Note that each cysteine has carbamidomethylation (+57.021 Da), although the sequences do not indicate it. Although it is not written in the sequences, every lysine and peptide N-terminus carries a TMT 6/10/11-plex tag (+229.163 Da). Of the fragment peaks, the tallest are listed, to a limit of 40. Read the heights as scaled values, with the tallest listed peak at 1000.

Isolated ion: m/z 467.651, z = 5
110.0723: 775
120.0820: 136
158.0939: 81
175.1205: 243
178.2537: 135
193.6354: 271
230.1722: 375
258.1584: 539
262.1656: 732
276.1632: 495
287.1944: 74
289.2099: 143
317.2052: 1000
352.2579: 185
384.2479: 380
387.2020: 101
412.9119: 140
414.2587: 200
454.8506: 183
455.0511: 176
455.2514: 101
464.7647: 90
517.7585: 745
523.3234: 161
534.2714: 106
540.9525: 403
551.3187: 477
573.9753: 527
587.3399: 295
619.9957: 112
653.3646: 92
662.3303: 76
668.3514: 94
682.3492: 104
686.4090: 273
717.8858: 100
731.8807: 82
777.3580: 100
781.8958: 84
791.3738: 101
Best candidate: SPHVNKDSREQFEM[+15.9949]R
Certainty: 0.90
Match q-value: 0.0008
Taxon: Desulfitobacterium hafniense
Fragment annotation: 175.12 y1, 317.21 b1, 414.26 b2, 551.32 b3, 276.16 b3²⁺, 412.91 b7³⁺, 158.09 y1-NH3, 258.16 y2-CH4SO, 387.20 y3-CH4SO, 534.27 y4-CH4SO, 662.33 y5-CH4SO, 791.37 y6-CH4SO, 289.21 a1, 523.32 a3, 454.85 parent-CH4SO⁵⁺, 587.34 internal NKD, 686.41 internal VNKD, 110.07 imm. H, 120.08 imm. F, 230.17 tag ion, 455.05 parent-CH4SO⁵⁺ isotope, 455.25 parent-CH4SO⁵⁺ 2nd isotope

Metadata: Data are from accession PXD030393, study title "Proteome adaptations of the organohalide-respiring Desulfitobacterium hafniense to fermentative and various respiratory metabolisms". The sample under study is from Desulfitobacterium hafniense DCB-2. Conditions of this sample: strain: DCB-2; material: cells; extract: OFF-Gel peptide fraction; fraction: 09. The sample was digested using trypsin. Acquired on Orbitrap Fusion Lumos with HCD.